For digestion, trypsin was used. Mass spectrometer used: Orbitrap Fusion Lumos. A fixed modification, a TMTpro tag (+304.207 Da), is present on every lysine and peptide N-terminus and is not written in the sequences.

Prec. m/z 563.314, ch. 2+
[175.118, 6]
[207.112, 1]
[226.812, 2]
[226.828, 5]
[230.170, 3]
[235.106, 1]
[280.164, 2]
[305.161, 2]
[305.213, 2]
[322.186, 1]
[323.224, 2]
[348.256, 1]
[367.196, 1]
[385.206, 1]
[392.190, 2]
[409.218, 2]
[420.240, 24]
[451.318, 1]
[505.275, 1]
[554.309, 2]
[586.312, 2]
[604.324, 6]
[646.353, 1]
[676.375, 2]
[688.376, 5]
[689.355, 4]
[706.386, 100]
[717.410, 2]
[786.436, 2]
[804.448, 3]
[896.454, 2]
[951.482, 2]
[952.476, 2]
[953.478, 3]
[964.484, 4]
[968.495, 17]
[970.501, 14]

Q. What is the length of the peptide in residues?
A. Residues: 7.

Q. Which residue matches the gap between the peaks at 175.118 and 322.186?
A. That is a gap of 147.068, so it matches phenylalanine (F) (residue mass 147.068).

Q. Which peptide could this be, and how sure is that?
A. DPSLSFR
How sure: 99%

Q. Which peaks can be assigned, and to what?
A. 175.118 is y1; 207.112 is int(SF-CO); 235.106 is int(SF); 305.161 is y2-NH3; 305.213 is tag ion; 322.186 is y2; 385.206 is int(PSLS); 392.190 is y3-NH3; 409.218 is y3; 420.240 is b1; 505.275 is y4-NH3; 554.309 is parent-H2O++; 586.312 is b3-H2O; 604.324 is b3; 688.376 is y6-H2O; 689.355 is y6-NH3; 706.386 is y6; 717.410 is b4; 786.436 is b5-H2O

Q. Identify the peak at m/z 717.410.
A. The annotation at m/z 717.410 is b4, which stands for the first 4 residues (DPSL), charge 1+.

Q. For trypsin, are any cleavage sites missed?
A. No.

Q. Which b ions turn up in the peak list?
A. b1, b3 and b4.